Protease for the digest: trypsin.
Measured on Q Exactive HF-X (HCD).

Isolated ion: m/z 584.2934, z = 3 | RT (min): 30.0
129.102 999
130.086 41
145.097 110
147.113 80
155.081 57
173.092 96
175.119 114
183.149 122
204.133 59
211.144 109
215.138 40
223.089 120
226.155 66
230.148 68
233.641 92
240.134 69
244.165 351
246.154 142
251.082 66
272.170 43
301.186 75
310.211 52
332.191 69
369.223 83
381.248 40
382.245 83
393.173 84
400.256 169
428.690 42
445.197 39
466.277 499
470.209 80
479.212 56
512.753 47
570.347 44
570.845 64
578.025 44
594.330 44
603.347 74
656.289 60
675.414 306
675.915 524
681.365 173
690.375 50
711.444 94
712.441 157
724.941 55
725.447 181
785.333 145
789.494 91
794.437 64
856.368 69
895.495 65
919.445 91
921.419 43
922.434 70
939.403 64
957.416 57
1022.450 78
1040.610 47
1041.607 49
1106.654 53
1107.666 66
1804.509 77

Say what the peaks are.
175.119 (y1), 272.170 (y2), 369.223 (y3), 466.277 (y4), 233.641 (y4(2+)), 594.330 (y5), 681.365 (y6), 794.437 (y7), 895.495 (y8), 445.197 (b5), 656.289 (b8), 785.333 (b9), 393.173 (b9(2+)), 856.368 (b10), 428.690 (b10(2+)), 957.416 (b11), 479.212 (b11(2+)), 939.403 (b11-H2O), 470.209 (b11-H2O(2+))

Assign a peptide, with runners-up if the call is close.
ARGGCPGGEATLSQPPPR
Reliability: 99%
Further peaks fit a co-eluting peptide: FCDNSSAIQGK (2+), giving 147.113 (y1), 204.133 (y2), 251.082 (b2), 332.191 (y3), 603.347 (y6), 690.375 (y7), 919.445 (y9), 1022.450 (y10)